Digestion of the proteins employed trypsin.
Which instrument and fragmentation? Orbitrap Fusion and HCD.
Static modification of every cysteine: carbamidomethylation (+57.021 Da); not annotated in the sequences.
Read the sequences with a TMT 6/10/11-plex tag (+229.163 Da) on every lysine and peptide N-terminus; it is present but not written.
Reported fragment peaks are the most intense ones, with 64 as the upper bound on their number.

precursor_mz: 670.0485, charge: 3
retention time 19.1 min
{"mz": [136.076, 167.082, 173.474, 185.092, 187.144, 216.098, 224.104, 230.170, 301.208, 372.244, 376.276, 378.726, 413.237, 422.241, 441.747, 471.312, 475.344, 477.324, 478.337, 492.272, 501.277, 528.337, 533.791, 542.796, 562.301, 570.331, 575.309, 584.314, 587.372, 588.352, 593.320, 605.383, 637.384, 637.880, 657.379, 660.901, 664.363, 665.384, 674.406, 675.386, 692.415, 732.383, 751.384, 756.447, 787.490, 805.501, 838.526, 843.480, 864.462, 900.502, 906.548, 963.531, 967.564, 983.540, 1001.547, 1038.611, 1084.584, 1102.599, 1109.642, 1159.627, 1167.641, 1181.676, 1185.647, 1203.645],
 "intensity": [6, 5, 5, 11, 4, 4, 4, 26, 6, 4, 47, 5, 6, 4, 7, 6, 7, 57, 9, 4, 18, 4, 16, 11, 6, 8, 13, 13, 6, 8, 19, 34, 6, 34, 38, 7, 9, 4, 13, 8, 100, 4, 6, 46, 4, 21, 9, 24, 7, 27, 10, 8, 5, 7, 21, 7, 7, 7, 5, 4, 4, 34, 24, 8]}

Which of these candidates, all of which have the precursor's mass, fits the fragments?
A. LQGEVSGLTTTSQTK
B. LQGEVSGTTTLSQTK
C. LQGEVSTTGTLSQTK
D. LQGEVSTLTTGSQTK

Answer: B
The counts of b and y ions that match are 10 for A, 15 for B, 13 for C and 9 for D.

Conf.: 99%
Identified fragments: [(216.098, "int. SQ"), (230.170, "intact tag"), (376.276, "y1+"), (471.312, "b2+"), (477.324, "y2+"), (528.337, "b3+"), (587.372, "y3-H2O+"), (588.352, "y3-NH3+"), (605.383, "y3+"), (657.379, "b4+"), (674.406, "y4-H2O+"), (675.386, "y4-NH3+"), (692.415, "y4+"), (756.447, "b5+"), (787.490, "y5-H2O+"), (805.501, "y5+"), (843.480, "b6+"), (900.502, "b7+"), (906.548, "y6+"), (983.540, "b8-H2O+"), (1001.547, "b8+"), (1084.584, "b9-H2O+"), (1102.599, "b9+"), (1203.645, "b10+")]